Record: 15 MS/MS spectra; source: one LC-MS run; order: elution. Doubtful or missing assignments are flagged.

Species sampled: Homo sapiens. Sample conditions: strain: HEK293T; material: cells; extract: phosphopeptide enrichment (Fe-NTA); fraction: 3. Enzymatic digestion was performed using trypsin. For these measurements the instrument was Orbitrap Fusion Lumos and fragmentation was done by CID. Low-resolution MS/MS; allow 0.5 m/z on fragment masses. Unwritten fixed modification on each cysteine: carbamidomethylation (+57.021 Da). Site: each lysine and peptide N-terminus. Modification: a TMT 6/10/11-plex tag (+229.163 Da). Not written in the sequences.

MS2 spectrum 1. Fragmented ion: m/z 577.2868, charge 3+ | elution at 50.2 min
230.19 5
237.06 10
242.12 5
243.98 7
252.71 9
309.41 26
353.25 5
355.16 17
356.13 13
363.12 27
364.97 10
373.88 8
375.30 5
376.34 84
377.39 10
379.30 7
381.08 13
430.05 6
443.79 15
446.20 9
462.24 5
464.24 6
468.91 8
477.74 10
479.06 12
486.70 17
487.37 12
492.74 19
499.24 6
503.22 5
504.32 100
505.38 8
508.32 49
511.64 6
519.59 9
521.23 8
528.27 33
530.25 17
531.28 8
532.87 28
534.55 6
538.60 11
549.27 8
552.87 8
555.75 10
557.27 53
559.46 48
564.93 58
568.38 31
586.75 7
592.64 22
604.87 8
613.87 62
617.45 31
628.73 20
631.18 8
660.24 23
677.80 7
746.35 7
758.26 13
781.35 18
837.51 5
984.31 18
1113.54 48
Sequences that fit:
* SEMT(ph)PEELQK | 80%
* S(ph)EMTPEELQK | 20%
Localization is not certain.
Protein: Small nuclear ribonucleoprotein Sm D2 (SNRPD2, P62316)
Position in protein: 9-18
What each peak is for the first candidate:
ion	m/z
y1 +K	376.34
y2 +Q	504.32
y2^2+	252.71
y3 +L	617.45
y3^2+	309.41
y4 +E	746.35
y4^2+	373.88
y6^2+ +PE	486.70
b2 +SE	446.20
b4 +MT(ph)	758.26
b6 +PE	984.31
b6^2+	492.74
b7 +E	1113.54
b7^2+	557.27
b8^2+ +L	613.87
b9^2+ +Q	677.80
y7-H3PO4^2+	528.27
b4-H3PO4	660.24
b5-H3PO4^2+	379.30
b6-H3PO4^2+	443.79
b7-H3PO4^2+	508.32
b8-H3PO4^2+	564.93
b8-H2O^2+	604.87
b9-H3PO4^2+	628.73
a3	549.27
y1 13C	377.39
y2 13C	505.38

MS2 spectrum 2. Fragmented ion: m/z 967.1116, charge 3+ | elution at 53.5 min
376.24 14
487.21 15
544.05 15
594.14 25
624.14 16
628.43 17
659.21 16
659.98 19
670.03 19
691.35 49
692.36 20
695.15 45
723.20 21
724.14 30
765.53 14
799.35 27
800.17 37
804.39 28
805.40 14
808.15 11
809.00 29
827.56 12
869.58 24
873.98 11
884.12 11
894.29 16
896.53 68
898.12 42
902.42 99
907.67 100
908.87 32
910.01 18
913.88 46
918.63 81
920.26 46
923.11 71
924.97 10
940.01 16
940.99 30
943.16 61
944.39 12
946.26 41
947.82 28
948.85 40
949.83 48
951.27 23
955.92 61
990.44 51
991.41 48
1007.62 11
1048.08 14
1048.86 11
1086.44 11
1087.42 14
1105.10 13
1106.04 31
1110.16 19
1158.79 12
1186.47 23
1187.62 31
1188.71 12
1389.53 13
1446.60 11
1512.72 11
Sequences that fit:
* EM(ox)EHNTVCAAGTS(ph)PVGEIGEEK | 95%
Precursor error: -1.8 ppm
Protein: Protein SON (SON, P18583)
Position in protein: 1544-1565
What each peak is:
ion	m/z
y1 +K	376.24
y4 +GEE	691.35
y5 +I	804.39
y7 +GE	990.44
y9 +PV	1186.47
y9^2+	594.14
y14^2+	827.56
y15^2+ +C	907.67
y17^2+ +TV	1007.62
b7	1086.44
b7^2+	544.05
b9^2+ +CA	659.21
b10^2+ +A	695.15
b18^2+	1105.10
y2-H2O	487.21
y10-H3PO4^2+	628.43
b11^2+ or y19-H3PO4^3+	723.20
y4 13C	692.36
y5 13C	805.40

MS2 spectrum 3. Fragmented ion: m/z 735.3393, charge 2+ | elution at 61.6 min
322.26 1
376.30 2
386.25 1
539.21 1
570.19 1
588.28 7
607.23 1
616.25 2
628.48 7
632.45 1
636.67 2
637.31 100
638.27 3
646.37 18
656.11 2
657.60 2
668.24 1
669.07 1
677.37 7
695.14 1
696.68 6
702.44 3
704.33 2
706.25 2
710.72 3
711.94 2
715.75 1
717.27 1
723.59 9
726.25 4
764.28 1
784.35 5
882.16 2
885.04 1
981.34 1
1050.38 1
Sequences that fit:
* RSDS(ph)LLS(ph)FR | 60%
* RS(ph)DSLLS(ph)FR | 30%
Localization is not certain.
Protein: Cdc42 effector protein 1 (CDC42EP1, Q00587)
Position in protein: 189-197
What each peak is for the first candidate:
ion	m/z
b3 +RSD	588.28
y6-H3PO4	784.35
prec-H2O^2+	726.25

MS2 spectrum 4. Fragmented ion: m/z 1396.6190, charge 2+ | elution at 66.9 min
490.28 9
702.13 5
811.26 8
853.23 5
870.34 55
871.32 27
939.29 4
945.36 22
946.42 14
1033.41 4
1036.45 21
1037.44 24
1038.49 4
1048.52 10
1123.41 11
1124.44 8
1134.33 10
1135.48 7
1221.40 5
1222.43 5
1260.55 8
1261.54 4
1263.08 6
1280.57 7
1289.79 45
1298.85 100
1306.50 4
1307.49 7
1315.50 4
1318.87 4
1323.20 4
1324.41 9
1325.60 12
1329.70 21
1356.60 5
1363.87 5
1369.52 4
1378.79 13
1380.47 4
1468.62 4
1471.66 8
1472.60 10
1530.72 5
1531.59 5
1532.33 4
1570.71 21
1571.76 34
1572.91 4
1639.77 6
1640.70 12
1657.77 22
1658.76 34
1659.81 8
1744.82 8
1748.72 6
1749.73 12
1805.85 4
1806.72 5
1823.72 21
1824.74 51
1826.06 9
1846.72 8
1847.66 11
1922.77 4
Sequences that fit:
* DASAQQDSYEFVSPS(ph)PPADVSER picked at isotope +1 | 90%
What each peak is:
ion	m/z
y4	490.28
y8	870.34
y9 +S(ph)	1037.44
y10 +P	1134.33
y11 +S	1221.40
y16	1846.72
b5	702.13
b7 +QD	945.36
b10 +SYE	1324.41
b11 +F	1471.66
b12 +V	1570.71
b13 +S	1657.77
y8-NH3	853.23
y9-H3PO4	939.29
y10-H3PO4	1036.45
y11-H3PO4	1123.41
y12-H3PO4	1222.43
y13-H3PO4	1369.52
y16-H3PO4	1748.72
b10-H2O	1306.50
b10-NH3	1307.49
b13-H2O	1639.77
b13-NH3	1640.70
b15-H3PO4	1823.72
y8 13C	871.32
b7 13C	946.42
y9 13C	1038.49
y11-H3PO4 13C	1124.44
y10 13C	1135.48

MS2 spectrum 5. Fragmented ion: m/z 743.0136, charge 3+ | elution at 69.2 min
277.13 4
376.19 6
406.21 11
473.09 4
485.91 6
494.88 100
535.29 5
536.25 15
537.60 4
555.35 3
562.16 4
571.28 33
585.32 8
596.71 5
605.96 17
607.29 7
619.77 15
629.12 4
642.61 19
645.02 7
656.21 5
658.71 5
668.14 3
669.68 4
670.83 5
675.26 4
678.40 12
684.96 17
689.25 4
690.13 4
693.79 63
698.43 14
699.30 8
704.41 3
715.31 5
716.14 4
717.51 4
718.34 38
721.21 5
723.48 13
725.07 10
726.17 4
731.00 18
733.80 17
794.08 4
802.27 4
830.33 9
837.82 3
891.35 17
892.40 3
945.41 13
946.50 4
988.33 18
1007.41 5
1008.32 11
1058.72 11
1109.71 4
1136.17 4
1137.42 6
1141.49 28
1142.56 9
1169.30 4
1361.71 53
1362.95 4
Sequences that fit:
* SVDALDDLT(ph)PPSTAESGSR | 99%
Precursor error: -3.0 ppm
Protein: Lipolysis-stimulated lipoprotein receptor (LSR, Q86X29)
Position in protein: 493-511
What each peak is:
ion	m/z
y4	406.21
y5 +E	535.29
y6 +A	605.96
y9 +PST	891.35
y10 +P	988.33
y10^2+	494.88
y11 +T(ph)	1169.30
y11^2+	585.32
b5	715.31
b6 +D	830.33
b7 +D	945.41
b8 +L	1058.72
b11^2+ +T(ph)PP	717.51
y7-H2O	689.25
y11-H3PO4^2+	536.25
b9-H3PO4	1141.49
b9-H3PO4^2+	571.28
b10-H3PO4^2+	619.77
b14-H2O^2+	837.82
y9 13C	892.40
b7 13C	946.50
b9-H3PO4 13C	1142.56

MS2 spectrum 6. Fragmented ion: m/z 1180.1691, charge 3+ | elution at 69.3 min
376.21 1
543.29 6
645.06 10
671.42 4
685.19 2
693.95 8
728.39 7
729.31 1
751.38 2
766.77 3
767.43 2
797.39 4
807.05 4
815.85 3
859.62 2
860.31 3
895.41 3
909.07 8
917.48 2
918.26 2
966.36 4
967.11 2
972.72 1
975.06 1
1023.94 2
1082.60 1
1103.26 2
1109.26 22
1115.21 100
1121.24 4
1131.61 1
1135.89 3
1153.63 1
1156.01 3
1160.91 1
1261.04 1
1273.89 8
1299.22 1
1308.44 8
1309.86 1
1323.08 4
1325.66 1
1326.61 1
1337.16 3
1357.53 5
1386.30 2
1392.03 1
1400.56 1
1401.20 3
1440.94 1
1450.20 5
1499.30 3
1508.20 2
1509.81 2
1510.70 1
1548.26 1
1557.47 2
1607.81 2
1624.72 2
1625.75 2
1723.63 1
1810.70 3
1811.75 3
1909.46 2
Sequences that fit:
* VVDYSQFQES(ph)DDADEDYGRDS(ph)GPPTK | 60%
* VVDYS(ph)QFQESDDADEDYGRDS(ph)GPPTK | 35%
Localization is not certain.
Protein: Nuclear ubiquitous casein and cyclin-dependent kinase substrate 1 (NUCKS1, Q9H1E3)
Position in protein: 10-35
What each peak is for the first candidate:
ion	m/z
y4	671.42
y5 +G	728.39
y6 +S(ph)	895.41
y10^2+	693.95
y12^2+ +ED	815.85
y14^2+ +AD	909.07
y15^2+ +D	966.36
b3 +VVD	543.29
y6-H3PO4	797.39
y12-H3PO4^2+	766.77
y14-H3PO4^2+	860.31
b9-NH3	1308.44
b12-H3PO4	1624.72
b14-H3PO4	1810.70
b17-H3PO4^2+	1109.26
b20-H3PO4^2+	1273.89
b21-H3PO4^2+	1357.53
y10-H3PO4^2+ or y15^3+	645.06
y5 13C	729.31
b12-H3PO4 13C	1625.75
b14-H3PO4 13C	1811.75

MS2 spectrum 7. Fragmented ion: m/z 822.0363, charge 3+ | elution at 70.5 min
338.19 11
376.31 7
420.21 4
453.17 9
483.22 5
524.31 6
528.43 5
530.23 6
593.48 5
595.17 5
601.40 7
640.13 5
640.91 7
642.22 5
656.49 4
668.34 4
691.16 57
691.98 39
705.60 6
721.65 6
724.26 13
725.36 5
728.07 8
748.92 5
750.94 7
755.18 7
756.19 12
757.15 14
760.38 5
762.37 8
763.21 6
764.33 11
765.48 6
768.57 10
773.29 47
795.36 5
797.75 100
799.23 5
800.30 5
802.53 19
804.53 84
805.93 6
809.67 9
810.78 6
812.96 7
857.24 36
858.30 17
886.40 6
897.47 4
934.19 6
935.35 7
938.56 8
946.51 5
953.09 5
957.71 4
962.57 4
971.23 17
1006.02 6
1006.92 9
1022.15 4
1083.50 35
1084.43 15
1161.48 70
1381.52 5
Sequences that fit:
* GPVSGTEPEPVYS(ph)MEAADYR | 98%
Precursor error: +0.1 ppm
Protein: Src substrate cortactin (CTTN, Q14247)
Position in protein: 435-454
What each peak is:
ion	m/z
y2 +YR	338.19
y3 +D	453.17
y4 +A	524.31
y5 +A	595.17
y6 +E	724.26
y11	1381.52
y11^2+	691.16
y13^2+ +PE	804.53
b3 +GPV	483.22
b7	857.24
b9 +PE	1083.50
b15^2+	935.35
b16^2+ +A	971.23
b17^2+ +A	1006.92
y11-H3PO4^2+	642.22
b15-H3PO4^2+	886.40
y12^2+ or b13-H3PO4^2+	756.19
y6 13C	725.36
b7 13C	858.30
b9 13C	1084.43

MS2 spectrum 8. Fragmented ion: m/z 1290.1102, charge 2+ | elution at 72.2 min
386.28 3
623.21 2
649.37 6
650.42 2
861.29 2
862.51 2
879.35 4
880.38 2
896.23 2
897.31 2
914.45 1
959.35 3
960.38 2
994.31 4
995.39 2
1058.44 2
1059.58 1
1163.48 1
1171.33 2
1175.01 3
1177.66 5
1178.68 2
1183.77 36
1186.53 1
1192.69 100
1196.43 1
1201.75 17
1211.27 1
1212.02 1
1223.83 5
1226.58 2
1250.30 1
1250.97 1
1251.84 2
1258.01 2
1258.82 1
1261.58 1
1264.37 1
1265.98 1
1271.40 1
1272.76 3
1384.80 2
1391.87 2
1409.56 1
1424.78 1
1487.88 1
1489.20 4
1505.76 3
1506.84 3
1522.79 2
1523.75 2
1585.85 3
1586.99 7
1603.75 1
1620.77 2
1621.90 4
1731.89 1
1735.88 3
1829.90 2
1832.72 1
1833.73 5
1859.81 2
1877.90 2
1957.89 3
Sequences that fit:
* RPPS(ph)PDVIVLSDNEQPSS(ph)PR | 75%
* RPPS(ph)PDVIVLSDNEQPS(ph)SPR | 15%
Localization is not certain.
Protein: Transcriptional repressor p66-alpha (GATAD2A, Q86YP4)
Position in protein: 97-116
What each peak is for the first candidate:
ion	m/z
y8	994.31
y14	1620.77
y15 +D	1735.88
b1 +R	386.28
b6	959.35
b12	1585.85
y8-H3PO4	896.23
y14-H3PO4	1522.79
b4-H3PO4	649.37
b12-H3PO4	1487.88
b4-H3PO4 13C	650.42
y8 13C	995.39
y14-H3PO4 13C	1523.75

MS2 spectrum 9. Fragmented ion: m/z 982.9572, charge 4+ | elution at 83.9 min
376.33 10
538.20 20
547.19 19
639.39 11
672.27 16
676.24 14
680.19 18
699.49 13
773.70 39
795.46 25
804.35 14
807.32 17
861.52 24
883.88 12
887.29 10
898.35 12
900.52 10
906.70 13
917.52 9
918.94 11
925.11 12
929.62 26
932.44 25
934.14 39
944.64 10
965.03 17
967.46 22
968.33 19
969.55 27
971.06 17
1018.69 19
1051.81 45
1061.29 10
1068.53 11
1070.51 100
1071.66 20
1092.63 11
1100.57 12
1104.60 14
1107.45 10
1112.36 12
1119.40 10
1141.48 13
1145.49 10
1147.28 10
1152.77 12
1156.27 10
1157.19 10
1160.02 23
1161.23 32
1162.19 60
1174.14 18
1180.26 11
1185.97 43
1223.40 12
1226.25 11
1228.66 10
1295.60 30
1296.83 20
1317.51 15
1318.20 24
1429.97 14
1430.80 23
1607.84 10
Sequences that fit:
* IEEAPEATPQPSQPGPSS(ph)PISLSAEEENAEGEVSR | 30%
* IEEAPEATPQPSQPGPSSPISLS(ph)AEEENAEGEVSR | 30%
* IEEAPEATPQPSQPGPSSPIS(ph)LSAEEENAEGEVSR | 20%
* IEEAPEATPQPSQPGPS(ph)SPISLSAEEENAEGEVSR | 5%
Localization is not certain.
Protein: SWI/SNF-related matrix-associated actin-dependent regulator of chromatin subfamily A containing DEAD/H box 1 (SMARCAD1, Q9H4L7)
Position in protein: 17-51
What each peak is for the first candidate:
ion	m/z
y5	547.19
y6 +E	676.24
y8 +NA	861.52
y10 +EE	1119.40
y22^2+	1161.23
y25^2+ +PSQ	1317.51
y27^2+ +PQ	1429.97
b4	672.27
b6 +PE	898.35
b7 +A	969.55
b8 +T	1070.51
b10 +PQ	1295.60
b13 +PSQ	1607.84
b20^2+	1162.19
b8 13C	1071.66

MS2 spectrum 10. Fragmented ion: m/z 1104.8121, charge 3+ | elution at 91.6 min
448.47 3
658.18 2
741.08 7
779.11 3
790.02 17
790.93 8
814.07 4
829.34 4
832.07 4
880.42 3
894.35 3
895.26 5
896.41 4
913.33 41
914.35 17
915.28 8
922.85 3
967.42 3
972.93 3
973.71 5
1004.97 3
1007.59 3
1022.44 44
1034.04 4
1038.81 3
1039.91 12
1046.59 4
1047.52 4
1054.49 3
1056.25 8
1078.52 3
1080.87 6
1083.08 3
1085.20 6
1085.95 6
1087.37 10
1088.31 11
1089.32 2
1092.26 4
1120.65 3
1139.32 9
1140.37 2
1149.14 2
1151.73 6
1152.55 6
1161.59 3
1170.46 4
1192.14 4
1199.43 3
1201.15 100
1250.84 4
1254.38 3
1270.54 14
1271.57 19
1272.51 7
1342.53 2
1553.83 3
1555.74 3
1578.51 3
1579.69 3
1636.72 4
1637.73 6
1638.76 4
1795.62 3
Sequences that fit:
* EEPQTVPEMPGET(ph)PPLS(ph)PIDMESQER | 98%
Precursor error: -2.2 ppm
Protein: Transcription factor Jun (JUN, P05412)
Position in protein: 227-252
What each peak is:
ion	m/z
y6	779.11
y7 +D	894.35
y10 +S(ph)PI	1271.57
y13 +PPL	1578.51
y13^2+	790.02
y14^2+ +T(ph)	880.42
b6	913.33
b8 +PE	1139.32
b9 +M	1270.54
b12 +PGE	1553.83
y10-NH3	1254.38
b13-H3PO4	1636.72
y18^2+ or y9-NH3	1087.37
b6 13C	914.35
b8 13C	1140.37
y10 13C	1272.51
y13 13C	1579.69

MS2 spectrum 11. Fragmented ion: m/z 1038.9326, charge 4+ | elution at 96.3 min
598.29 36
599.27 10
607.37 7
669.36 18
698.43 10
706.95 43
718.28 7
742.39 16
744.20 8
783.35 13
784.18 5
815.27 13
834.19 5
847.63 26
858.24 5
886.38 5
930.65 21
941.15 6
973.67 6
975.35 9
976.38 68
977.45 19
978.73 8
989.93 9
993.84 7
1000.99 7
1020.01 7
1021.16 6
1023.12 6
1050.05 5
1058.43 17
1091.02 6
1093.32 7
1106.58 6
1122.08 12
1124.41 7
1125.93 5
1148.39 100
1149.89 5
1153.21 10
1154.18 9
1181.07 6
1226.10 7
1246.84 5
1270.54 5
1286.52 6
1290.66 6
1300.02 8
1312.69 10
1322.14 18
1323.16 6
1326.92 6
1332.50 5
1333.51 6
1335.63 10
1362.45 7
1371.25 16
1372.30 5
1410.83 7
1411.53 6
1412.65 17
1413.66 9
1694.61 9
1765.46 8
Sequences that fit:
* GVNFAEEPMQS(ph)DS(ph)EDGEEEEAAPADAGAFNAPVINR | 90%
Precursor error: -4.1 ppm
Protein: cAMP-dependent protein kinase type II-beta regulatory subunit (PRKAR2B, P31323)
Position in protein: 73-108
What each peak is:
ion	m/z
y5	598.29
y6 +A	669.36
y7 +N	783.35
y10 +GAF	1058.43
y14	1412.65
y14^2+	706.95
y15^2+ +A	742.39
b5	718.28
b7 +EE	976.38
b10 +PMQ	1332.50
b20^2+	1300.02
b21^2+ +A	1335.63
b22^2+ +A	1371.25
b21-H3PO4^2+	1286.52
b22-H3PO4^2+	1322.14
y22^2+ or b18-H3PO4^2+	1122.08
y5 13C	599.27
y7 13C	784.18
b7 13C	977.45
b10 13C	1333.51
y14 13C	1413.66

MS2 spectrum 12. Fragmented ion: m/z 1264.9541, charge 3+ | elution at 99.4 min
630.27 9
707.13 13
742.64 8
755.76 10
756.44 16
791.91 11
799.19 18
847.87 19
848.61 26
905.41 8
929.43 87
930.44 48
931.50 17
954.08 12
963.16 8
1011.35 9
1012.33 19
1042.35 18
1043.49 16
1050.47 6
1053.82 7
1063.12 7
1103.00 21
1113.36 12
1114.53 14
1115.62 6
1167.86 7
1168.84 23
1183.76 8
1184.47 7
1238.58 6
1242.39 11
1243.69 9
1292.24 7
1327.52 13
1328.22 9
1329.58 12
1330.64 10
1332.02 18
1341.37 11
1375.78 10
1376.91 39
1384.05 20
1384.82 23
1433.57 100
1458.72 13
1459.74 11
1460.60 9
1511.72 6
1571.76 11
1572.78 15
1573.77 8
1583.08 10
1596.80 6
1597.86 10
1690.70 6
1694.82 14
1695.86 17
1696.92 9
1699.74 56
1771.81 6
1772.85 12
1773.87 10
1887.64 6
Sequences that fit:
* S(ph)PGKAEAESDALPDDTVIESEALPSDIAAEAR | 75%
* SPGKAEAES(ph)DALPDDTVIESEALPSDIAAEAR | 15%
Localization is not certain.
Protein: ATP-dependent RNA helicase DDX24 (DDX24, Q9GZR7)
Position in protein: 287-318
What each peak is for the first candidate:
ion	m/z
y6	630.27
y9 +PSD	929.43
y10 +L	1042.35
y11 +A	1113.36
y13 +SE	1329.58
y14 +E	1458.72
y15 +I	1571.76
y17 +TV	1771.81
y20^2+ +PDD	1050.47
b10^2+	755.76
b12 +AL	1694.82
b14^2+ +PD	954.08
b18^2+	1167.86
b10-H3PO4^2+	707.13
b11-H3PO4^2+	742.64
b12-H3PO4	1596.80
b12-H3PO4^2+	799.19
b14-H3PO4^2+	905.41
b19-H3PO4^2+	1183.76
b22-H3PO4^2+	1327.52
b23-H3PO4^2+	1384.05
b12^2+ or b13-H3PO4^2+	847.87
y9 13C	930.44
y13 13C	1330.64
y14 13C	1459.74
b12 13C	1695.86

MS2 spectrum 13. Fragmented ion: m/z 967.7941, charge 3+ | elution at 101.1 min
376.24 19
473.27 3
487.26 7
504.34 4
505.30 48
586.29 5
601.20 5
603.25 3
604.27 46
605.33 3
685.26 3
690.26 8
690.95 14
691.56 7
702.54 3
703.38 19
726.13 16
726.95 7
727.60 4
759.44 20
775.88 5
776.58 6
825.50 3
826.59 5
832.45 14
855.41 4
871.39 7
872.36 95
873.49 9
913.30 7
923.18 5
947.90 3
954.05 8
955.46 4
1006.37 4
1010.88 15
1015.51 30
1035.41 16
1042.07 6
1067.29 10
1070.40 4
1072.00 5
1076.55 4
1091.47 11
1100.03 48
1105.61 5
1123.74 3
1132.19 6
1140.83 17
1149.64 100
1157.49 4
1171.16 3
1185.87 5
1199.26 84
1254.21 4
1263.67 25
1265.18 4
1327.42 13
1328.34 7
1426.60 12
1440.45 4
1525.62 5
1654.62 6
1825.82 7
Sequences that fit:
* EQNSALPTSS(ph)QDEELMEVVEK | 75%
* EQNSALPTS(ph)SQDEELMEVVEK | 20%
Localization is not certain.
Protein: Serine/arginine repetitive matrix protein 2 (SRRM2, Q9UQ35)
Position in protein: 1224-1244
What each peak is for the first candidate:
ion	m/z
y1 +K	376.24
y2 +E	505.30
y3 +V	604.27
y4 +V	703.38
y5 +E	832.45
y7 +LM	1076.55
y8^2+ +E	603.25
y15^2+	1015.51
y16^2+ +L	1072.00
b3 +EQN	601.20
b5 +SA	759.44
b6 +L	872.36
b8 +PT	1070.40
b9 +S	1157.49
b14	1825.82
b14^2+	913.30
b16^2+ +LM	1035.41
b17^2+ +E	1100.03
b18^2+ +V	1149.64
b19^2+ +V	1199.26
b20^2+ +E	1263.67
y3-H2O	586.29
b6-NH3	855.41
b18-H2O^2+ or b18-NH3^2+	1140.83
y3 13C	605.33
b6 13C	873.49

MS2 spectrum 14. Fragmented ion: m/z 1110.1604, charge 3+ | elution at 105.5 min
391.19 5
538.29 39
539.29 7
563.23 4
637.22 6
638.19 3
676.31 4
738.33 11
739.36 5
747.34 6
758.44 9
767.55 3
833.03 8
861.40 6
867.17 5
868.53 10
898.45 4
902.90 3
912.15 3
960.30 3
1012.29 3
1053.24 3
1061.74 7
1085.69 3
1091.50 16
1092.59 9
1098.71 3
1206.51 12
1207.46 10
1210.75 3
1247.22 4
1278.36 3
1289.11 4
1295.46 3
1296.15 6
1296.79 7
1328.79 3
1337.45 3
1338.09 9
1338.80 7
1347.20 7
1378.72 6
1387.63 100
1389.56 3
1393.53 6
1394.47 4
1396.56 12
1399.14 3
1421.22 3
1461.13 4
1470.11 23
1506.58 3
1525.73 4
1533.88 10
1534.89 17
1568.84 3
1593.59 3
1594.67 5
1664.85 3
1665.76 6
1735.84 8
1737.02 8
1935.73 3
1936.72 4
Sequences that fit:
* YGLLANTEDPTEMASLDS(ph)DEETVFESR | 98%
Precursor error: +0.4 ppm
Protein: Protein FAM174C (FAM174C, Q9BVV8)
Position in protein: 103-129
What each peak is:
ion	m/z
y3 +ESR	391.19
y4 +F	538.29
y5 +V	637.22
y6 +T	738.33
y10	1278.36
y11 +D	1393.53
y12 +L	1506.58
y13 +S	1593.59
y15^2+ +MA	898.45
y18^2+ +PTE	1061.74
b3 +YGL	563.23
b4 +L	676.31
b5 +A	747.34
b6 +N	861.40
b8 +TE	1091.50
b9 +D	1206.51
b13	1664.85
b14 +A	1735.84
b14^2+	868.53
b15^2+ +S	912.15
b16 +L	1935.73
b21^2+	1296.15
b23^2+ +TV	1396.56
b24^2+ +F	1470.11
y11-H3PO4	1295.46
b15-H2O^2+	902.90
b21-H3PO4^2+	1247.22
b26-H2O^2+	1568.84
y14^2+ or b13^2+	833.03
b12 or b25^2+	1533.88
y4 13C	539.29
y5 13C	638.19
y6 13C	739.36
b8 13C	1092.59
b9 13C	1207.46
y11 13C	1394.47
b14 13C	1737.02

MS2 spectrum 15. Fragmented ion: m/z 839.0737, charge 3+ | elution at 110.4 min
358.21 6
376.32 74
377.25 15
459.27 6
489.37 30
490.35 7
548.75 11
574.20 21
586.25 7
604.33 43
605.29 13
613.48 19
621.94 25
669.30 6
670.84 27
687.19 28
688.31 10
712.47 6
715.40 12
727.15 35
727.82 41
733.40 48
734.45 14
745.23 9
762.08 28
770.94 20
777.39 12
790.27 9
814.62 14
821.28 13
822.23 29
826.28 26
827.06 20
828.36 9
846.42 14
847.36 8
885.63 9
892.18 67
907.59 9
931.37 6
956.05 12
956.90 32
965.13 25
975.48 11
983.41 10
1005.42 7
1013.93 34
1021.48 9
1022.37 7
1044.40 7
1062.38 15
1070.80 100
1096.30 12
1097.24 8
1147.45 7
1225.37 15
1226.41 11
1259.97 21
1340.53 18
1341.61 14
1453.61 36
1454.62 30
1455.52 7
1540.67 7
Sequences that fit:
* NDDIS(ph)ELEDLSELEDLK | 99%
Precursor error: -1.5 ppm
Protein: SWI/SNF-related matrix-associated actin-dependent regulator of chromatin subfamily A containing DEAD/H box 1 (SMARCAD1, Q9H4L7)
Position in protein: 142-158
What each peak is:
ion	m/z
y1 +K	376.32
y2 +L	489.37
y3 +D	604.33
y4 +E	733.40
y5 +L	846.42
y6 +E	975.48
b2 +ND	459.27
b3 +D	574.20
b4 +I	687.19
b6 +S(ph)E	983.41
b7^2+ +L	548.75
b8 +E	1225.37
b8^2+	613.48
b9 +D	1340.53
b9^2+	670.84
b10 +L	1453.61
b10^2+	727.82
b11 +S	1540.67
b11^2+	770.94
b13^2+ +EL	892.18
b14^2+ +E	956.90
b15^2+ +D	1013.93
b16^2+ +L	1070.80
y1-H2O	358.21
y3-H2O	586.25
y4-H2O	715.40
b4-H2O	669.30
b9-H3PO4^2+	621.94
b11-H2O^2+	762.08
b14-H3PO4^2+	907.59
b15-H3PO4^2+	965.13
b16-H3PO4^2+	1021.48
b12-H2O^2+ or a5	826.28
y1 13C	377.25
y2 13C	490.35
y3 13C	605.29
b4 13C	688.31
y4 13C	734.45
y5 13C	847.36
b8 13C	1226.41
b9 13C	1341.61
b10 13C	1454.62